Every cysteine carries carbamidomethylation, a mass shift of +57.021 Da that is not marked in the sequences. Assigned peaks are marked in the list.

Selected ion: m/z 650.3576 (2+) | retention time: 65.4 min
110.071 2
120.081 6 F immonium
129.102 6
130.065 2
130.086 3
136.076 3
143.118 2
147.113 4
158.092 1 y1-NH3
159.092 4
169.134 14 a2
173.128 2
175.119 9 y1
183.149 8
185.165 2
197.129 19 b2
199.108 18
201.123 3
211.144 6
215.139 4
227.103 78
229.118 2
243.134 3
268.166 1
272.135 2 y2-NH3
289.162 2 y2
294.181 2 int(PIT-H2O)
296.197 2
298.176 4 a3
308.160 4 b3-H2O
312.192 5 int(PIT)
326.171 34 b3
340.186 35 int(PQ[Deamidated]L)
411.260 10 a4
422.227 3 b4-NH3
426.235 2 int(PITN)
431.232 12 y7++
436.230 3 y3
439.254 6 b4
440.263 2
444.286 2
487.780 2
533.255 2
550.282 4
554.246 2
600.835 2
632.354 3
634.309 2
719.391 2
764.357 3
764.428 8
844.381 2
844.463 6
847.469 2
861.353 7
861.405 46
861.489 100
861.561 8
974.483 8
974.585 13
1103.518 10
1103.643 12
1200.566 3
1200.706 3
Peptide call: VPQ[Deamidated]LPITNFNR
Confidence: high, 99%
Close rivals: none
PTMs: deamidation on Q3
Calculated mass: 1298.6983 Da
Mass error: +1.8 ppm
Bond coverage: 6 of 10
From protein: Filamin-C (FLNC, Q14315)
Neutral mass: 1298.701 Da
Stretches of unproven order: V1-P2, P5-N8

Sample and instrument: The sample was taken from Homo sapiens. Experimental condition: clinical group: histologically normal; time: adult; material: gallbladder; extract: SDS-PAGE gel protein fractionation; method: gel fractionation, LTQ Orbitrap Elite; fraction: 01. The protein sample was treated with trypsin for digestion. Ions fragmented via HCD.